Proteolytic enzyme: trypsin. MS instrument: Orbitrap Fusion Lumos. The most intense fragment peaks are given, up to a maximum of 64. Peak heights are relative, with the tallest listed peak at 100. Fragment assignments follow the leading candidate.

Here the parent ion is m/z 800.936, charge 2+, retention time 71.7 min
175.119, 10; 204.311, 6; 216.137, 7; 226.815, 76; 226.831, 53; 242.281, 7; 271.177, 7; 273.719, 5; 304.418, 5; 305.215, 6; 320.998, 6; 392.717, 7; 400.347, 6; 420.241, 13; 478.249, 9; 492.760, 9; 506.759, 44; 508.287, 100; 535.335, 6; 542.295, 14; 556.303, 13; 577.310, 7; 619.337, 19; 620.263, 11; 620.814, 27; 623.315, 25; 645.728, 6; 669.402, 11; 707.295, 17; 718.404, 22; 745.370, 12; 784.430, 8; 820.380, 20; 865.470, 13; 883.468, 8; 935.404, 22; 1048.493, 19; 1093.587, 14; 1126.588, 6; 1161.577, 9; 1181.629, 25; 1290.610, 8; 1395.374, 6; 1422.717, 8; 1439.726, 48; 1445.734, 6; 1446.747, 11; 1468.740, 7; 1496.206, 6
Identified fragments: y1 +R 175.119 | y4 +GYI 508.287 | y5 +N(+0.98) 623.315 | y7 +FL 883.468 | y10 +AQV 1181.629 | b1 +(+304.21)-D 420.241 | b3 +AQ 619.337 | b4 +V 718.404 | b5 +F 865.470 | b7 +LN(+0.98) 1093.587 | y2-NH3 271.177 | tag ion 305.215
Top candidate: (+304.21)-DAQVFLN(+0.98)GYIR
Confidence: high
Lower-ranked matches: none found
Modified residues: a TMTpro tag on the N-terminus and deamidation on N7
Formula: C67[13C]7H114N16[15N]2O21
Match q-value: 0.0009